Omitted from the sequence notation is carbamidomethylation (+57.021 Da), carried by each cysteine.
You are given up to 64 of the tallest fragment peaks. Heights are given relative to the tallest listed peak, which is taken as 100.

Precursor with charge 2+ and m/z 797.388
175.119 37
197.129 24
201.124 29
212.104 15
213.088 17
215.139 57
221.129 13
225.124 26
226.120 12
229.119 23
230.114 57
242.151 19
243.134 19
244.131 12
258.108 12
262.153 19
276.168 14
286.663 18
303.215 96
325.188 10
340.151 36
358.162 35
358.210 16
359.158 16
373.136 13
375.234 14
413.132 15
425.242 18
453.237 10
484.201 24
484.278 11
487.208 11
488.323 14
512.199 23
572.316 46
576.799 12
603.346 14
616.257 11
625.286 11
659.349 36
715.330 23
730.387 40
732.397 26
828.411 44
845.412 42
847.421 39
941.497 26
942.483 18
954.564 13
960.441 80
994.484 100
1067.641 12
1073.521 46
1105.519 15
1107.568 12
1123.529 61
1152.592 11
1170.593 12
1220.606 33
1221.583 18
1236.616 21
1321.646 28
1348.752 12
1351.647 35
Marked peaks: 175.12 is y1 | 215.14 is a2 | 225.12 is b2-18 | 243.13 is b2 | 262.15 is y2 | 340.15 is b3-18 | 358.16 is b3 | 358.21 is y3-17 | 375.23 is y3 | 453.24 is b4-18 | 488.32 is y4 | 603.35 is y5 | 732.40 is y6 | 847.42 is y7 | 994.48 is y8 | 1105.52 is y9-18 | 1123.53 is y9 | 1236.62 is y10 | 1351.65 is y11
What it could be:
  ELDLEFDEDIISR: 0.99
PTMs: none; Formula: C69H108N16O27; Intensity explained: 35%; Backbone bonds with an ion: 11 of 12; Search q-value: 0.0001; Neutral mass: 1592.761 Da
Another precursor seems to contribute: DKDQEVLLQTFLDDASPGDKR, 3+, precursor 797.40. Ions: 244.13 is b2 | 303.22 is y2 | 359.16 is b3 | 572.32 is y5 | 616.26 is b5 | 659.35 is y6 | 715.33 is b6 | 730.39 is y7 | 828.41 is b7 | 845.41 is y8 | 941.50 is b8 | 960.44 is y9 | 1073.52 is y10 | 1321.65 is y12

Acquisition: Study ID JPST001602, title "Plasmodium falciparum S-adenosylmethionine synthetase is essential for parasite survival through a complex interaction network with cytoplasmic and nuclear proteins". Experimental condition: organism: Plasmodium falciparum; strain: NF54; extract: streptavidin pull-down of biotinylated proteins; method: nanoLC-MS/MS Orbitrap Exploris 480 DDA positive mode. Cleaved with trypsin. Spectra were acquired by HCD fragmentation.